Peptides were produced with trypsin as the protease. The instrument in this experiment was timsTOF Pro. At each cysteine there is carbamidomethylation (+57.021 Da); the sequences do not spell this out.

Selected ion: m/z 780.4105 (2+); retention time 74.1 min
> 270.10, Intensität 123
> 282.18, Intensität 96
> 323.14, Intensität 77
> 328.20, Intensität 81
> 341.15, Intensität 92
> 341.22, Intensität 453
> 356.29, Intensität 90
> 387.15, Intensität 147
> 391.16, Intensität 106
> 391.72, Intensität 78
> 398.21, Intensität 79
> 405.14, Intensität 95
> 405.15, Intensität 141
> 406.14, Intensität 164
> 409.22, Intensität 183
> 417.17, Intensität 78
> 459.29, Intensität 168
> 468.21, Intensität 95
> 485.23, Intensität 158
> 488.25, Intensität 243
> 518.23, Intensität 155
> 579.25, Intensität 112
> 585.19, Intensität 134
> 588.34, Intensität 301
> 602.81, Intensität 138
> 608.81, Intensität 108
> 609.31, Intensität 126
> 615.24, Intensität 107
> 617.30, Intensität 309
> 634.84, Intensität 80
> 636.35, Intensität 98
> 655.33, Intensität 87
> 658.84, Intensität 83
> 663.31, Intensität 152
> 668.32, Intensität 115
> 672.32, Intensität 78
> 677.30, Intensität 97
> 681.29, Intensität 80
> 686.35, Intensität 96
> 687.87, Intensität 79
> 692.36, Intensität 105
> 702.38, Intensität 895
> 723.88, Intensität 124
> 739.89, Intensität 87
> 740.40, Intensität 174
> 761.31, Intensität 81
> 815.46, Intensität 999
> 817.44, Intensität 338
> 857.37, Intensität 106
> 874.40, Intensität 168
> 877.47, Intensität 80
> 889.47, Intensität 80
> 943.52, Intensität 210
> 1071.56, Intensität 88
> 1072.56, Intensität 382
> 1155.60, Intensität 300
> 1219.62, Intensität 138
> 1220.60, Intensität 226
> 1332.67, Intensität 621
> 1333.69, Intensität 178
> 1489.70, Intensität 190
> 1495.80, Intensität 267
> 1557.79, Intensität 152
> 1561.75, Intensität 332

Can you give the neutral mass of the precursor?
The m/z less the proton mass (1.00728), all multiplied by 2, is 1558.806 Da.

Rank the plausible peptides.
NLLM[Oxidation]EQLNELQAK - 0.99

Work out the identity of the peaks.
| m/z | ion |
|---|---|
| 815.46 | y(7) |
| 702.38 | y(6) |
| 1332.67 | y(11) |
| 341.22 | b(3) |
| 1072.56 | y(9) |
| 617.30 | b(5) |
| 588.34 | y(5) |
| 1155.60 | y(10)-64 |
| 488.25 | b(4) |
| 943.52 | y(8) |
| 459.29 | y(4) |
| 518.23 | int LM[Oxidation]EQ |
| 1219.62 | y(10) |
| 328.20 | y(3)-18 |